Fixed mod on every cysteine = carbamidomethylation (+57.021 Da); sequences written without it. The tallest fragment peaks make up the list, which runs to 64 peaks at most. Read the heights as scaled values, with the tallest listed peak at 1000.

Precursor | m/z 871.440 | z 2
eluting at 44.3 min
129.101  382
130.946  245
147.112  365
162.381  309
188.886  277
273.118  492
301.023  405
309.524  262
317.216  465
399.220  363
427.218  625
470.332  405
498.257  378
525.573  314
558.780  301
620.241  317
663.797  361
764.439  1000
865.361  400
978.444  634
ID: SPDGGQHWLPHNVGLK
Confidence: 0.90
Not ruled out: none in contention
Elemental formula: C78H116N24O22
Calculated mass: 1740.8696 Da
Cleavages seen: 5 of 15
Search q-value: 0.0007
Protein: BNR repeat protein (NITMOv2_0429, A0A0K2G7F3)
Species: Nitrospira moscoviensis
Precursor neutral mass: 1740.865 Da
Residues whose order the peaks leave open: S1-W8, P10-N12, G14-L15
Assignments: 147.112 is y1, 317.216 is y3, 764.439 is y7, 865.361 is b8, 978.444 is b9, 663.797 is b12 2+, 129.101 is y1-H2O

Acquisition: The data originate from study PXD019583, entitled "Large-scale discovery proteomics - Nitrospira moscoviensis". Sample source (organism): Nitrospira moscoviensis. Conditions of this sample: run type: fraction series; strain: M-1; genome: NZ_CP011801.1; material: cells; medium: NOB mineral salts medium with nitrite; setting: membrane bioreactor, steady state; extract: soluble protein fraction, high pH reversed-phase fractionated; fraction: high pH fraction 6. The digestion used trypsin. Recorded on Q Exactive.